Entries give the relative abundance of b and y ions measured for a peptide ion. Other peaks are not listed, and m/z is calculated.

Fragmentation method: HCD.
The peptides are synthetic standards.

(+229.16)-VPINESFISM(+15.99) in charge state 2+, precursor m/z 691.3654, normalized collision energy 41
[166.053,64] <y1>
[253.085,71] <y2>
[329.239,100] <b1>
[366.169,3] <y3>
[426.291,9] <b2>
[539.375,52] <b3>
[653.418,40] <b4>
[782.461,46] <b5>
[869.493,59] <b6>
[1016.561,16] <b7>

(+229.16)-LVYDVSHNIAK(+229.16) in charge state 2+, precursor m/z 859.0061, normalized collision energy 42
[343.254,97] <b1>
[376.276,47] <y1>
[406.253,2] <y5^2>
[442.323,50] <b2>
[447.313,40] <y2>
[560.397,16] <y3>
[579.311,5] <b8^2>
[605.386,14] <b3>
[674.440,25] <y4>
[720.413,100] <b4>
[811.499,10] <y5>
[819.481,23] <b5>
[898.531,11] <y6>
[906.513,25] <b6>
[997.599,7] <y7>
[1043.572,5] <b7>
[1112.626,4] <y8>
[1157.615,13] <b8>
[1275.689,3] <y9>

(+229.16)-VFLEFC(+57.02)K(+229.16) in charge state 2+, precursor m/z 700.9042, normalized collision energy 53
[329.239,100] <b1>
[376.276,16] <y1>
[476.307,49] <b2>
[536.306,10] <y2>
[589.391,13] <b3>
[683.375,5] <y3>
[718.434,8] <b4>
[812.417,2] <y4>

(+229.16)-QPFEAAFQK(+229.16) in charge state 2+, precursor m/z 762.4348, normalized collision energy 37
[358.229,100] <b1>
[376.276,35] <y1>
[455.282,4] <b2>
[504.334,21] <y2>
[583.824,2] <y8^2>
[602.350,5] <b3>
[651.403,21] <y3>
[722.440,16] <y4>
[731.393,13] <b4>
[793.477,16] <y5>
[802.430,9] <b5>
[873.467,8] <b6>
[922.520,7] <y6>
[1020.535,4] <b7>
[1069.588,4] <y7>
[1148.594,3] <b8>
[1166.641,39] <y8>

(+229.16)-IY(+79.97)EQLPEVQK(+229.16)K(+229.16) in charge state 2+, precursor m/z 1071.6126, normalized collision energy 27
[343.254,15] <b1>
[376.276,23] <y1>
[586.284,6] <b2>
[715.327,16] <b3>
[733.534,13] <y2>
[843.385,26] <b4>
[861.592,18] <y3>
[883.978,15] <b10^2>
[900.489,10] <y10^2>
[956.469,94] <b5>
[960.661,17] <y4>
[1053.522,6] <b6>
[1182.565,13] <b7>
[1186.756,100] <y6>
[1281.633,7] <b8>
[1299.840,12] <y7>
[1409.692,7] <b9>
[1427.899,10] <y8>
[1556.941,5] <y9>

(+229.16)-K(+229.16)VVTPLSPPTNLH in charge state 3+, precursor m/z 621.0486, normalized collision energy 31
[156.077,100] <y1>
[269.161,16] <y2>
[294.218,3] <b1^2>
[339.682,4] <y6^2>
[343.752,10] <b2^2>
[383.204,7] <y3>
[393.286,27] <b3^2>
[443.810,39] <b4^2>
[484.251,1] <y4>
[488.267,2] <y9^2>
[492.336,1] <b5^2>
[548.878,28] <b6^2>
[581.304,5] <y5>
[587.428,3] <b1>
[592.394,85] <b7^2>
[640.921,5] <b8^2>
[678.357,22] <y6>
[686.497,3] <b2>
[739.971,12] <b10^2>
[765.389,6] <y7>
[785.565,6] <b3>
[796.992,23] <b11^2>
[853.534,21] <b12^2>
[886.613,12] <b4>
[975.526,6] <y9>
[1076.573,2] <y10>
[1096.749,8] <b6>
[1183.781,23] <b7>

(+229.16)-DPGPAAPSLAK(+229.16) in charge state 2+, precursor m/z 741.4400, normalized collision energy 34
[345.197,100] <b1>
[372.744,2] <y5^2>
[376.276,17] <y1>
[442.250,2] <b2>
[447.313,12] <y2>
[492.308,4] <y8^2>
[499.271,13] <b3>
[520.819,2] <y9^2>
[560.397,4] <y3>
[569.345,22] <y10^2>
[647.429,3] <y4>
[667.361,12] <b5>
[738.398,27] <b6>
[744.482,74] <y5>
[815.519,13] <y6>
[835.451,2] <b7>
[886.556,2] <y7>
[922.483,2] <b8>
[983.609,13] <y8>
[1035.567,4] <b9>
[1040.630,6] <y9>
[1106.604,4] <b10>
[1137.683,52] <y10>